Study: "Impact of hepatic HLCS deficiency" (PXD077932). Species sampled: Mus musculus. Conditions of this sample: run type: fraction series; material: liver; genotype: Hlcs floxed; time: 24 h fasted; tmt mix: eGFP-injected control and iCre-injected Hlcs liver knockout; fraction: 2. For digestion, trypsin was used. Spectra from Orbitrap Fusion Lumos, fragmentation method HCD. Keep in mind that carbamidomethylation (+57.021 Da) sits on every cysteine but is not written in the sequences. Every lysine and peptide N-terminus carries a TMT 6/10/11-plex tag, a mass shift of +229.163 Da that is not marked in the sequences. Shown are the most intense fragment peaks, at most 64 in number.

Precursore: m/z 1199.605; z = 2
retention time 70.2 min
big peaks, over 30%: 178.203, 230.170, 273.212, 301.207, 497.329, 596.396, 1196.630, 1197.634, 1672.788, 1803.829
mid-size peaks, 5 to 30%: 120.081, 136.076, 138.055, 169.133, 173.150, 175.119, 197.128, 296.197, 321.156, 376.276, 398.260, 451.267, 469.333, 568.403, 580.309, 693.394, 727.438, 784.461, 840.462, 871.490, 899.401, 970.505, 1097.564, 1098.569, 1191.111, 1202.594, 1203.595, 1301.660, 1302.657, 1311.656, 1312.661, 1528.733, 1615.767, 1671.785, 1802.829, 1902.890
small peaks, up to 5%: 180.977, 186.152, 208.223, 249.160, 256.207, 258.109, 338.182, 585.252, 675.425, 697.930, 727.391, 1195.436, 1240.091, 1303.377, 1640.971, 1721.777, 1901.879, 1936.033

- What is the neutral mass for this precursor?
  With 1.00728 as the proton mass, (m/z − 1.00728) × 2 = 2397.195 Da.

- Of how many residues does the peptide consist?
  19 residues long.

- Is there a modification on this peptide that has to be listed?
  Negative.

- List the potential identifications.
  {"APVVMGSSEDVQEFLEIYR": 0.90}

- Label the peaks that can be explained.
  120.081: imm. F
136.076: imm. Y
169.133: int. PV-CO
175.119: y1
197.128: int. PV
230.170: cleaved tag
258.109: int. QE
273.212: a1
296.197: int. PVV
301.207: b1
321.156: y2-NH3
338.182: y2
398.260: b2
451.267: y3
469.333: a3
497.329: b3
568.403: a4
580.309: y4
596.396: b4
693.394: y5
727.438: b5
784.461: b6
840.462: y6
871.490: b7
1097.564: y8
1098.569: y8 isotope
1196.630: y9
1197.634: y9 isotope
1202.594: b10
1203.595: b10 isotope
1301.660: b11
1302.657: b11 isotope
1311.656: y10
1671.785: y14
1802.829: y15
1901.879: y16